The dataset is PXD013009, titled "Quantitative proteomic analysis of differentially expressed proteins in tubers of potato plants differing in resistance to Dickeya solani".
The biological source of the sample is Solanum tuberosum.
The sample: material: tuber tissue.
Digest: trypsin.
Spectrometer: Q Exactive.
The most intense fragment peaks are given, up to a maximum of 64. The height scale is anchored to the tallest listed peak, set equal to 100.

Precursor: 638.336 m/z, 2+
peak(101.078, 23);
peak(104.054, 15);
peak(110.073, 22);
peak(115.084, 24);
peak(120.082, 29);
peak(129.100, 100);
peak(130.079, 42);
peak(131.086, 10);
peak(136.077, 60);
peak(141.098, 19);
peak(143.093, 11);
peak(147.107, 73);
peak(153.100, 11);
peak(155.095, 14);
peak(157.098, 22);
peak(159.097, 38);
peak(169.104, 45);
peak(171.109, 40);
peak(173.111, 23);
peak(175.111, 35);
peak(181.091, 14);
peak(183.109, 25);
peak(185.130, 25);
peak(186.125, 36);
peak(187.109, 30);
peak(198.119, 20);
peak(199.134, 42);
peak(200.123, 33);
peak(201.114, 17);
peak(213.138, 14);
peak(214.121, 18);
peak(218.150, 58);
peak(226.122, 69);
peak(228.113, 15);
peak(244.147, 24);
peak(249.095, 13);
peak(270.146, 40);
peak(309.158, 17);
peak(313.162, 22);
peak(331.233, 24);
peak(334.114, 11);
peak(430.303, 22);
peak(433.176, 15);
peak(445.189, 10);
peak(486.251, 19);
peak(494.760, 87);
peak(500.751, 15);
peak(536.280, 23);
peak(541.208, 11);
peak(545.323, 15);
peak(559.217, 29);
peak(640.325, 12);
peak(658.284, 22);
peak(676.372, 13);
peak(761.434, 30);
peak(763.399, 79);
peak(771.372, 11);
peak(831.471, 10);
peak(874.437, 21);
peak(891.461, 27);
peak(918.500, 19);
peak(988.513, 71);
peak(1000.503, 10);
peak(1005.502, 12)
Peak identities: 104.054 [immonium M] | 187.109 [b2] | 218.150 [y2] | 270.146 [b3-H2O] | 331.233 [y3] | 430.303 [y4] | 433.176 [int SMDV] | 486.251 [y9-NH3++] | 494.760 [y9++] | 536.280 [y10-H2O++] | 545.323 [y5] | 559.217 [int PQSMD] | 658.284 [int PQSMDV] | 676.372 [y6] | 763.399 [y7] | 874.437 [y8-NH3] | 891.461 [y8] | 988.513 [y9]
Top candidate: VSTPQSMDVIAK
Posterior probability: 0.99
Elemental formula: C54H94N14O19S
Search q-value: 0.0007
Precursor neutral mass: 1274.657 Da
Stretches of unproven order: V1-S2, A11-K12